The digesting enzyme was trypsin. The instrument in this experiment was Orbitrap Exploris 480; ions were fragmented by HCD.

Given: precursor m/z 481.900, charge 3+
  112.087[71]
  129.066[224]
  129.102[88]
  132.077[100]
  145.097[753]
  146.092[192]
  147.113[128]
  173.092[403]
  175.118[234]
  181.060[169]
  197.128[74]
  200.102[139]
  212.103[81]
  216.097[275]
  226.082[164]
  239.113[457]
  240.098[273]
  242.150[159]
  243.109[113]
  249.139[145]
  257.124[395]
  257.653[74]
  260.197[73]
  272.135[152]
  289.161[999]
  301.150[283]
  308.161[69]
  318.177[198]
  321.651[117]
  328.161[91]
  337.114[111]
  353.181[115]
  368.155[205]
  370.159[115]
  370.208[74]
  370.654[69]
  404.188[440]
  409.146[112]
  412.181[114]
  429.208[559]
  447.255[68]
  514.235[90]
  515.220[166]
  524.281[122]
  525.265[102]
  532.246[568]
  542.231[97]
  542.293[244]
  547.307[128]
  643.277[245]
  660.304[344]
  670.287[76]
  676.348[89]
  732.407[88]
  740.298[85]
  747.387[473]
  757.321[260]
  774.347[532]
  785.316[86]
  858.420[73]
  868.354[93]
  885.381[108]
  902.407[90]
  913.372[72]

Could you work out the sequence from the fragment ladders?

A neutral mass of 1442.678 Da follows from the precursor at m/z 481.900 with charge 3+.

y ladder, read from the C-terminal end, beginning with water plus a proton (19.018):
y1 175.118: +156.100 = R
y2 289.161: +114.043 = N
y3 404.188: +115.027 = D
y4 532.246: +128.058 = Q
y5 660.304: +128.058 = Q
y6 774.347: +114.043 = N
y7 902.407: +128.060 = Q
From the last y ion up to MH+: 541.28 = a gap, not read here

b series | from N-terminus | start H+ (1.007):
b2 173.092: +172.085 = a mass that would fit A + T
b3 301.150: +128.058 = Q
b4 429.208: +128.058 = Q
b5 542.293: +113.085 = L/I

From these steps alone: <172.085>QQLQNQQDNR. Read L as L or I.

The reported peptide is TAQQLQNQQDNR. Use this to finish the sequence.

- TA: calculated 172.085, observed 172.085
Total: 1442.686 Da calculated, 1442.678 Da from the precursor.

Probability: 99%
Peak annotations: y_1+ = 175.118, y_2+ = 289.161, y_3+ = 404.188, y_4+ = 532.246, y_5+ = 660.304, y_6+ = 774.347, y_7+ = 902.407, b_2+ = 173.092, b_3+ = 301.150, b_4+ = 429.208, b_5+ = 542.293, y_2-NH3+ = 272.135, y_4-H2O+ = 514.235, y_4-NH3+ = 515.220, y_5-NH3+ = 643.277, y_5-H2O++ = 321.651, y_6-NH3+ = 757.321, y_7-NH3+ = 885.381, b_4-NH3+ = 412.181, b_5-H2O+ = 524.281, b_5-NH3+ = 525.265, a_2+ = 145.097, int. AQ = 200.102, int. QL = 242.150, int. QN = 243.109, int. QQ = 257.124, int. AQQ = 328.161, int. QQL = 370.208, imm R-NH3 = 112.087